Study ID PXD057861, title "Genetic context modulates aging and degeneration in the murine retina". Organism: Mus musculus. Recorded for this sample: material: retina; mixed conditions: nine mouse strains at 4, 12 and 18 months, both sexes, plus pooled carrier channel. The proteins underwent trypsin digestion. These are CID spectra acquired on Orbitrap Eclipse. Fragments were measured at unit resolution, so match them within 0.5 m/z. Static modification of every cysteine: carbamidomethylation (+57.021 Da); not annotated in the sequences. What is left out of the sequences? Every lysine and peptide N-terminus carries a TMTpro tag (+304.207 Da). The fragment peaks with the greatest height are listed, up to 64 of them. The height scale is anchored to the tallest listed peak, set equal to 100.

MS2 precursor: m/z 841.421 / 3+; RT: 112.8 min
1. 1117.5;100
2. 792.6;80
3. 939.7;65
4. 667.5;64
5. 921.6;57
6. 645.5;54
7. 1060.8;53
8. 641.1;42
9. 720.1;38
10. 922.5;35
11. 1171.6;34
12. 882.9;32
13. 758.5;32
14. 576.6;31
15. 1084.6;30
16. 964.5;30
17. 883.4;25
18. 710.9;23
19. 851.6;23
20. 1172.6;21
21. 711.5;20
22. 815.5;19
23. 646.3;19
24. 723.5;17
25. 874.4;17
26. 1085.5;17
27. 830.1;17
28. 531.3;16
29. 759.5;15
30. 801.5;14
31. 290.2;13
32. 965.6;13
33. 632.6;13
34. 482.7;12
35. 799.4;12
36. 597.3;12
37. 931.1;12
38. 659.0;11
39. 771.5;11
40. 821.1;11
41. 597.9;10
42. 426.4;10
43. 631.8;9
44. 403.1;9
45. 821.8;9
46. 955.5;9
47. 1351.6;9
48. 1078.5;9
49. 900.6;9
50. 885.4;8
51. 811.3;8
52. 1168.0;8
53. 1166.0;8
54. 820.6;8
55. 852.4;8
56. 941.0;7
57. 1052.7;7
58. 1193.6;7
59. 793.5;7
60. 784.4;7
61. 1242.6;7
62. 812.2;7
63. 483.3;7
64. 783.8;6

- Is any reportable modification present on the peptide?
  No, nothing to report.

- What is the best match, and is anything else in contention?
    AAEFQLNDSASYYLNQLDR, 99%

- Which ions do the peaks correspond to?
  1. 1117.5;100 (b17++)
2. 792.6;80 (b12-H2O++)
3. 939.7;65 (b14++)
4. 667.5;64 (b10-H2O++)
5. 921.6;57 (y7)
6. 645.5;54 (y5)
7. 1060.8;53 (b16++)
8. 641.1;42 (b9++)
9. 720.1;38 (b11++)
10. 922.5;35 (y7 M+1)
11. 1171.6;34 (y9)
12. 882.9;32 (b13++)
13. 758.5;32 (y6)
14. 576.6;31 (?)
15. 1084.6;30 (y8)
16. 964.5;30 (b6)
17. 883.4;25 (?)
18. 710.9;23 (?)
19. 851.6;23 (b5)
20. 1172.6;21 (y9 M+1)
21. 711.5;20 (?)
22. 815.5;19 (?)
23. 646.3;19 (y5 M+1)
24. 723.5;17 (b4)
25. 874.4;17 (?)
26. 1085.5;17 (y8 M+1)
27. 830.1;17 (?)
28. 531.3;16 (y4)
29. 759.5;15 (y6 M+1)
30. 801.5;14 (b12++)
31. 290.2;13 (y2)
32. 965.6;13 (b6 M+1)
33. 632.6;13 (?)
34. 482.7;12 (?)
35. 799.4;12 (?)
36. 597.3;12 (?)
37. 931.1;12 (?)
38. 659.0;11 (?)
39. 771.5;11 (?)
40. 821.1;11 (?)
41. 597.9;10 (?)
42. 426.4;10 (b5++)
43. 631.8;9 (b9-H2O++)
44. 403.1;9 (?)
45. 821.8;9 (?)
46. 955.5;9 (?)
47. 1351.6;9 (b10)
48. 1078.5;9 (?)
49. 900.6;9 (y15++)
50. 885.4;8 (?)
51. 811.3;8 (?)
52. 1168.0;8 (?)
53. 1166.0;8 (?)
54. 820.6;8 (?)
55. 852.4;8 (b5 M+1)
56. 941.0;7 (?)
57. 1052.7;7 (?)
58. 1193.6;7 (b8)
59. 793.5;7 (?)
60. 784.4;7 (?)
61. 1242.6;7 (y10)
62. 812.2;7 (?)
63. 483.3;7 (?)
64. 783.8;6 (?)

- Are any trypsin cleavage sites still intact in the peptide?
  None.

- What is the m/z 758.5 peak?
  The ion observed at m/z 758.5 is y6. It represents the last 6 residues (LNQLDR), charge 1+.

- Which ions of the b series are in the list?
  b4, b5, b6, b8, b9, b10, b11, b12, b13, b14, b16 and b17.